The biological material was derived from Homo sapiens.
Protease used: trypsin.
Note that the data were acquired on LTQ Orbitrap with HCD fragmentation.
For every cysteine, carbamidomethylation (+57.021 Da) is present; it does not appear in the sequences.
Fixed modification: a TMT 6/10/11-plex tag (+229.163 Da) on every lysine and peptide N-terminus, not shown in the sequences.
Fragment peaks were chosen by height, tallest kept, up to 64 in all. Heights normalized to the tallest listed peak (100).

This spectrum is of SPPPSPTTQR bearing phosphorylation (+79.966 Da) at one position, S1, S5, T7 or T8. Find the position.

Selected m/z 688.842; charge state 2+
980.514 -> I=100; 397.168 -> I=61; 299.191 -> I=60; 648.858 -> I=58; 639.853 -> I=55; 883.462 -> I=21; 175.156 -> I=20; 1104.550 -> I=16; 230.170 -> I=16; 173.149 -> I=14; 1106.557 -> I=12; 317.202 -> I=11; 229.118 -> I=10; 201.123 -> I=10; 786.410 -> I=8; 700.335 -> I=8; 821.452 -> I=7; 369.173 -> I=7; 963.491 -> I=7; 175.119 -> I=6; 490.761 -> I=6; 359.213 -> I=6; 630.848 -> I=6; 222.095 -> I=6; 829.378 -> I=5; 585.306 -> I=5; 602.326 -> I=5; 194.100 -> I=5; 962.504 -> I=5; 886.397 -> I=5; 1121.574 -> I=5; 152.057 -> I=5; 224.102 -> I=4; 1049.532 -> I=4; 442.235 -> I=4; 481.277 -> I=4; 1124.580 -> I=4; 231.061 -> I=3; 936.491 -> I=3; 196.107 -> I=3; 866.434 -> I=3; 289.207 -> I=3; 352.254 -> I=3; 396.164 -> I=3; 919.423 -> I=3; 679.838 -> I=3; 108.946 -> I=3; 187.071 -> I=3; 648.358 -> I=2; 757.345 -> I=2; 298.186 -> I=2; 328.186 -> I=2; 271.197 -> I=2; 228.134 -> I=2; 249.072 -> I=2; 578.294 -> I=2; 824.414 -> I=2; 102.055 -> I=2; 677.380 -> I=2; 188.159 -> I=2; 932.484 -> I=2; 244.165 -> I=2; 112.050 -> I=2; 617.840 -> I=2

With the modification at S1, the peptide reads S[Phospho]PPPSPTTQR. b1 at 397.168, y8 at 883.462 and y9 at 980.514 can be matched with the modification on S1, but not with it on S5. Compatible with b1 at 397.168, y8 at 883.462 and y9 at 980.514: S1. Not compatible: T7. The site that agrees with b1 at 397.168, y8 at 883.462 and y9 at 980.514 is S1 and not T8.

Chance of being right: 0.99
Interpreted peaks:
| m/z | ion |
|---|---|
| 175.119 | y1 |
| 230.170 | tag ion |
| 369.173 | a1 |
| 397.168 | b1 |
| 442.235 | y8++ |
| 490.761 | y9++ |
| 602.326 | y5 |
| 639.853 | prec-H3PO4++ |
| 677.380 | b5-H3PO4 |
| 679.838 | prec-H2O++ |
| 757.345 | b5-H2O |
| 786.410 | y7 |
| 866.434 | y8-NH3 |
| 883.462 | y8 |
| 962.504 | y9-H2O |
| 963.491 | y9-NH3 |
| 980.514 | y9 |
Likely interfering peptide: EPEDEGEDDD/2 at m/z 689.77, with y2 249.072, b3 585.306, b4 700.335, b5 829.378, b6 886.397